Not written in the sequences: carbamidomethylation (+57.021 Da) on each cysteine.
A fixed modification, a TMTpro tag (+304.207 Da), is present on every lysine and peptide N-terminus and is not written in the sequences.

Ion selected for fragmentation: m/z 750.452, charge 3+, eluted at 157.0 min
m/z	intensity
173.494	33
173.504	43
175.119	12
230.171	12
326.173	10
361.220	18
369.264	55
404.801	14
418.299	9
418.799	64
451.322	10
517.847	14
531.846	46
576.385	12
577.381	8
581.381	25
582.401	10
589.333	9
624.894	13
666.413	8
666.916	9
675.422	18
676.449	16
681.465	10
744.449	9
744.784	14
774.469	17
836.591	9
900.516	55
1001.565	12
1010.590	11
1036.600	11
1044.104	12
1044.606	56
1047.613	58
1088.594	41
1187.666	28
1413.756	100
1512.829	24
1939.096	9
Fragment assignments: y1 at 175.119, y3 at 361.220, y5 at 589.333, y8 at 900.516, y9 at 1001.565, y10 at 1088.594, y11 at 1187.666, y13 at 1413.756, y14 at 1512.829, b1++ at 369.264, b2 at 836.591, b2++ at 418.799, b4++ at 531.846, b5++ at 581.381, b6++ at 624.894, b7++ at 675.422, b9++ at 774.469, b7-H2O++ at 666.413, p-H2O+++ at 744.449, p-NH3+++ at 744.784, internal VPQ[+0.9840] at 326.173, b7-H2O++ 13C at 666.916
Candidates:
  KVPQ[+0.9840]VSTPTLVEVSR (98%)
Formula: C88[13C]14H175N21[15N]4O30
Theoretical neutral mass: 2248.3288 Da
Share of listed intensity explained: 63%
Bonds covered: 10 of 14

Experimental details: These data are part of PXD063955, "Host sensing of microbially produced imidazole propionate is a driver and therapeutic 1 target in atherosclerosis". Origin (species): Mus musculus. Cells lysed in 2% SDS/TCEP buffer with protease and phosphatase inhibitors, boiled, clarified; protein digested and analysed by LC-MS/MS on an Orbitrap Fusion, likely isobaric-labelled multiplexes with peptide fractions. Protein cleavage by trypsin. Mass spectrometer Orbitrap Fusion, fragmentation HCD.